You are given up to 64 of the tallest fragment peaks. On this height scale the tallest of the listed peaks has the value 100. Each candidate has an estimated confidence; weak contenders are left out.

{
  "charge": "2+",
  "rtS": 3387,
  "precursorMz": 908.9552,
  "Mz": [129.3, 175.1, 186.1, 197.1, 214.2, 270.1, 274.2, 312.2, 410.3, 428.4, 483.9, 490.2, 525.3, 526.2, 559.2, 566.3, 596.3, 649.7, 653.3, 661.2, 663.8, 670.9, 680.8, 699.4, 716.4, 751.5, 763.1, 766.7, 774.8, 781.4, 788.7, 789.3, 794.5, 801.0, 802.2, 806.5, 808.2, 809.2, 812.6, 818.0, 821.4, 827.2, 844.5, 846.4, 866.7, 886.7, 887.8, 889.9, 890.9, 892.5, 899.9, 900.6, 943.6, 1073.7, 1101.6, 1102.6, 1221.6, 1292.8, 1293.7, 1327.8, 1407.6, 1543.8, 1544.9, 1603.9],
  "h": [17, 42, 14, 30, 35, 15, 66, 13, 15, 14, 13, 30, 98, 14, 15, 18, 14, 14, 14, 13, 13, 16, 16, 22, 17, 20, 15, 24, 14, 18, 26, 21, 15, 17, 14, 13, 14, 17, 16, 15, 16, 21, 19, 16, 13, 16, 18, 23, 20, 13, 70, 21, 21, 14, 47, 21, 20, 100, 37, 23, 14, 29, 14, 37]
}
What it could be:
  GRPVDAFMGAVPESEVR (0.99)
Mods: none
Calculated mass: 1815.8938 Da
Cleavages seen: 9 of 16
Residues the ladder does not order: G1-R2, P3-V4, F7-M8, G9-V11, P12-E13, S14-E15
Assignments:
175.1  y1
186.1  a2
197.1  b2-NH3
214.2  b2
274.2  y2
410.3  b4
490.2  y4
525.3  b5
526.2  b5 isotope
596.3  b6
699.4  y6-NH3
716.4  y6
846.4  a8
899.9  precursor-H2O++
943.6  y9
1073.7  a11
1101.6  b11
1102.6  b11 isotope
1221.6  y11
1292.8  y12
1293.7  y12 isotope
1327.8  b13
1407.6  y13
1543.8  b15
1544.9  b15 isotope
1603.9  y15

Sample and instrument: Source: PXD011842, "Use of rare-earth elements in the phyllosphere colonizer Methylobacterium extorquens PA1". Material from Methylorubrum extorquens PA1 was analysed. The sample: strain: PA1; material: bacterial cells; setting: in planta (Arabidopsis thaliana phyllosphere). Digestion: trypsin. Mass spectrometer Orbitrap Fusion, fragmentation HCD. Fragments were measured at unit resolution, so match them within 0.5 m/z.